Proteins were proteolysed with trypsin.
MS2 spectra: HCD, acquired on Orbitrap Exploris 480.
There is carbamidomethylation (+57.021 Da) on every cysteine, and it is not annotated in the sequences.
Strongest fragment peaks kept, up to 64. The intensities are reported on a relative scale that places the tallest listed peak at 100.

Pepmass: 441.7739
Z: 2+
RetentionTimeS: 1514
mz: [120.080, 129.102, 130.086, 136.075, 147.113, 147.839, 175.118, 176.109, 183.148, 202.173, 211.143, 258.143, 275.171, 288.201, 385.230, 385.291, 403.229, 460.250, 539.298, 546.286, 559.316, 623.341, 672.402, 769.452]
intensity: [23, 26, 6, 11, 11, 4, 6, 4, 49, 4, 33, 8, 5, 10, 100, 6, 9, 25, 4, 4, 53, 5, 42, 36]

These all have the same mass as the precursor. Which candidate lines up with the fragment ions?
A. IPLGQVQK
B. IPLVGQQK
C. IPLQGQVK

B, which is IPLVGQQK.

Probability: 0.99
Fragment matches: 147.113 (y1) | 275.171 (y2) | 403.229 (y3) | 460.250 (y4) | 559.316 (y5) | 672.402 (y6) | 769.452 (y7) | 385.230 (y7(2+)) | 211.143 (b2) | 129.102 (y1-H2O) | 130.086 (y1-NH3) | 258.143 (y2-NH3) | 183.148 (a2)